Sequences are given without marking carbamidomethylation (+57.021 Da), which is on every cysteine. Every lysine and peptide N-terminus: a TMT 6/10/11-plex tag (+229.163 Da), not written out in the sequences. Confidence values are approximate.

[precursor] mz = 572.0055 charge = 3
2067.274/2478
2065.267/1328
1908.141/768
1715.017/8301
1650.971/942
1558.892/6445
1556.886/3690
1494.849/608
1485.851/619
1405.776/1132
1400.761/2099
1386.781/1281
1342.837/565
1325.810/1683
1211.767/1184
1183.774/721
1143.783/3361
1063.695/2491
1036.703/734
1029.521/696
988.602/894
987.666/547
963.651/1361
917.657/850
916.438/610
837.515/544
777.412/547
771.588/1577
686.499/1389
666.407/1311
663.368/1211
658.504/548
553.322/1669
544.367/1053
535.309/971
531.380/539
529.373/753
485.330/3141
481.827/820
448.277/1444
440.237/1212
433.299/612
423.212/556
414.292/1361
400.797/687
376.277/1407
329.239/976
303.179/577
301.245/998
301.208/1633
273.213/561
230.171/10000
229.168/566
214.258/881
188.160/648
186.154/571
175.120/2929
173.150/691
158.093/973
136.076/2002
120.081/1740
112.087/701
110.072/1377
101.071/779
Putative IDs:
1. VKIYTFNQSR | 0.98
Mods: only the fixed ones
Monoisotopic mass: 1712.9979 Da
Precursor mass error: -1.9 ppm
Backbone bonds with an ion: 5 of 9
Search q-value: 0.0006
Residues whose order the peaks leave open: I3-Y4, F6-S9
Peak identities:
imm Q	101.07
imm R-NH3	112.09
imm F	120.08
imm Y	136.08
y1-NH3	158.09
y1	175.12
cleaved tag	230.17
a1	301.25
b1	329.24
b4++	481.83
a2	658.50
b2	686.50
a3	771.59
b5	1063.70

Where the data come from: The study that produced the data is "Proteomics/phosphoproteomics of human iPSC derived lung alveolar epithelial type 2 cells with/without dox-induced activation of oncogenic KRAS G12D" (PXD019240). Organism: Homo sapiens. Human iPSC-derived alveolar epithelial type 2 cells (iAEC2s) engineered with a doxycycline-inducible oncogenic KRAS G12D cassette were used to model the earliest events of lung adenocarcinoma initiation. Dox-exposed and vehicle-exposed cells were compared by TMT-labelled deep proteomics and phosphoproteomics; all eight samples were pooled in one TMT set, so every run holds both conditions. Sample details: strain: iPSC line with NKX2-1 GFP and SFTPC tdTomato reporters; material: iPSC-derived alveolar epithelial type 2 cells; genotype: doxycycline-inducible KRAS G12D in AAVS1; extract: whole proteome; tmt mix: doxycycline vs vehicle. Protein digestion was performed with trypsin. Instrument: Q Exactive HF-X. Multiply charged fragments may be listed at their singly charged m/z, since the data were charge-deconvoluted.